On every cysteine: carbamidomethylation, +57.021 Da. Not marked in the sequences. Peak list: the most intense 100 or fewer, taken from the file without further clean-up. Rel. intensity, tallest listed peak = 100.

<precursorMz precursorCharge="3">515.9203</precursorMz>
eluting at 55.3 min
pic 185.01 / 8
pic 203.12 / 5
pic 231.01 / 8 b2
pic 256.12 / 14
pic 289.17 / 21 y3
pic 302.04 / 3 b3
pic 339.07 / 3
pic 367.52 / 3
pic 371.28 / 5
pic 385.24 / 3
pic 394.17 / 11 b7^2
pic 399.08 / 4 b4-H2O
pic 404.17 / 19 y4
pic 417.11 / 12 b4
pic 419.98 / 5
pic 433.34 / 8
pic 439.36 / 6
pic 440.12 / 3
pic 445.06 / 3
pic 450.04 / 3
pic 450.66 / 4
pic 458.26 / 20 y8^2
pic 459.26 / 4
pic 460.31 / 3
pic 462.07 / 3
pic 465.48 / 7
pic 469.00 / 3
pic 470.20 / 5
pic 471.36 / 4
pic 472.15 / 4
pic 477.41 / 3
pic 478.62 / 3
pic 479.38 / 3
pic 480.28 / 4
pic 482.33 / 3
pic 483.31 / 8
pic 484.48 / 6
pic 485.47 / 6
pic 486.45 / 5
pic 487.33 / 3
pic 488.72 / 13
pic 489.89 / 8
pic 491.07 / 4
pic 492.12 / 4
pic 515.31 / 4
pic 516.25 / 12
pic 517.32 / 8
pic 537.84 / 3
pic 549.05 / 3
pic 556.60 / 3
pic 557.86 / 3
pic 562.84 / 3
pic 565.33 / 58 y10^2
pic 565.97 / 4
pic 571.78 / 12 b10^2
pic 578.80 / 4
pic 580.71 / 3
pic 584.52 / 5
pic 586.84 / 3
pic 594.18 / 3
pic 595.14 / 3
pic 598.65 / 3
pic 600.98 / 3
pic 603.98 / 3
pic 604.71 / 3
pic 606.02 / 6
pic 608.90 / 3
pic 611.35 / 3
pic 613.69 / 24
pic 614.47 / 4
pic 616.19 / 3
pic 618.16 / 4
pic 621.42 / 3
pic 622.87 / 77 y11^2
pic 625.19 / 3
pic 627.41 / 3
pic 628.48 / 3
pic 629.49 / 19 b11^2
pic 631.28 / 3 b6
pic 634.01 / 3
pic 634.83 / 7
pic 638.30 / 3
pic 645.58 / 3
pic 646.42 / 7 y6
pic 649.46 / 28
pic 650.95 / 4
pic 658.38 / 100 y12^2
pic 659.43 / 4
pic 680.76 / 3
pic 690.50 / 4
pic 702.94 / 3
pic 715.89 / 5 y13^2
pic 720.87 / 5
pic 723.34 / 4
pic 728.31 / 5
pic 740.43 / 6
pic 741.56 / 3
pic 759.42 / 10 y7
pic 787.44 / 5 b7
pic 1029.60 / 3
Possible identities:
1. DS(fo)ADTLRLELDGGR 75%
2. (fo)-DSADTLRLELDGGR 15%
Same sequence; the site is what is uncertain.
Precursor neutral mass: 1544.739 Da

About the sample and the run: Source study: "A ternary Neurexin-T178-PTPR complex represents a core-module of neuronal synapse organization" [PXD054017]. Species listed for the study: Mus musculus and Rattus norvegicus. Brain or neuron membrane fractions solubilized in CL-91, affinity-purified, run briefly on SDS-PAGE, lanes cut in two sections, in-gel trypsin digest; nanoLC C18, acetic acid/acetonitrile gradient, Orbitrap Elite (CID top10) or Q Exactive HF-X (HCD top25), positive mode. Sample conditions: material: brain membrane fraction; treatment: affinity purification with anti-NRX3; method: Orbitrap Elite, CID top10. Proteolysis: trypsin. How were the ions fragmented? By CID. Fragment masses are of low resolution, good to about 0.5 m/z.